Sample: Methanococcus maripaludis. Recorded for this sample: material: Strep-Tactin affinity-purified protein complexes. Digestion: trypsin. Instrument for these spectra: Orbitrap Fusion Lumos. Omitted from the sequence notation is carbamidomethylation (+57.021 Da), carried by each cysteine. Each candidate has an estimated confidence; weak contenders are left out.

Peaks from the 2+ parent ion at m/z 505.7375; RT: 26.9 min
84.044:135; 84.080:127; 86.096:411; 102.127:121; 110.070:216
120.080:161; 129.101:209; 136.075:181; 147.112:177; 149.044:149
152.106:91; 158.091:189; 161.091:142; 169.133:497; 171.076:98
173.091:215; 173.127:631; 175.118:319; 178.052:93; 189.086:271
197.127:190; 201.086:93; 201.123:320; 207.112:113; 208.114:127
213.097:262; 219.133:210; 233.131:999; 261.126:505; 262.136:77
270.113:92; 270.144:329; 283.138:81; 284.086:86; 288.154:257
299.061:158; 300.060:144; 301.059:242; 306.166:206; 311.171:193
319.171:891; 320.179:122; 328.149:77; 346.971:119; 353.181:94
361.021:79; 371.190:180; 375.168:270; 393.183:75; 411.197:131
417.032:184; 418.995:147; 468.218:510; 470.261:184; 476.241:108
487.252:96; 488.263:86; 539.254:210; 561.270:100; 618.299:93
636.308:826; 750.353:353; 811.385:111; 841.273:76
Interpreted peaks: {"a2": 233.131, "y7": 636.308, "y5": 468.218, "b2": 261.126, "L/I immonium": 86.096, "y8": 750.353, "b3": 375.168, "y2": 213.097, "H immonium": 110.070, "y6": 539.254, "b3-CH4SO": 311.171, "b2-CH4SO": 197.127, "y4": 411.197, "y7-H2O": 618.299, "internal NPA": 283.138, "y4-H2O": 393.183}
Likeliest peptide: M[Oxidation]INPAGPTHG - near certain
Mods: oxidation on M1; Chemical formula: C42H67N13O14S; Calculated mass: 1009.4651 Da; Mass error: -4.6 ppm; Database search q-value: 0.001; Taxon: Methanococcus maripaludis; Precursor neutral mass: 1009.460 Da